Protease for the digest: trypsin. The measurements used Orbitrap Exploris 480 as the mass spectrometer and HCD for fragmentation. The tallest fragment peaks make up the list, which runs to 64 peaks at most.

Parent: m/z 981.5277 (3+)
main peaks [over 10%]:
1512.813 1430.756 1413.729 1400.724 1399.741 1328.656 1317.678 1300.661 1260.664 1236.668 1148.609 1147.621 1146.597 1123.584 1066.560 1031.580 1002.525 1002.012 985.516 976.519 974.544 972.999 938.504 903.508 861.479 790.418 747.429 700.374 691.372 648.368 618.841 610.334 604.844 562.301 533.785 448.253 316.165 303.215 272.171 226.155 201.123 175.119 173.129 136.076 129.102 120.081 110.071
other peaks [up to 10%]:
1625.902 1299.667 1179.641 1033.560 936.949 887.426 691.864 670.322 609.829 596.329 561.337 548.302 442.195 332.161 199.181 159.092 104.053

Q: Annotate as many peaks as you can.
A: 175.119 (y1); 448.253 (y4); 561.337 (y5); 648.368 (y6); 747.429 (y7); 861.479 (y8); 1031.580 (y10); 1146.597 (y11); 1260.664 (y12); 1317.678 (y13); 1430.756 (y14); 938.504 (b9); 1123.584 (b11); 562.301 (b11++); 1236.668 (b12); 618.841 (b12++); 1399.741 (b13); 700.374 (b13++); 1512.813 (b14); 1625.902 (b15); 272.171 (y5-H2O++); 1299.667 (y13-H2O); 1300.661 (y13-NH3); 1413.729 (y14-NH3); 1147.621 (y22-H2O++); 316.165 (b3-H2O); 609.829 (b12-H2O++); 610.334 (b12-NH3++); 691.372 (b13-H2O++); 691.864 (b13-NH3++); 173.129 (internal-LS-CO); 201.123 (internal-LS); 110.071 (immonium H); 120.081 (immonium F); 136.076 (immonium Y)

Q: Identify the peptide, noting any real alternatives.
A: FSVPLSHAVNALYLIGNDGLNVSISSVR
Confidence in the match: very strong

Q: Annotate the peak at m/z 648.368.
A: m/z 648.368 represents y6, namely the last 6 residues (SISSVR), charge 1+.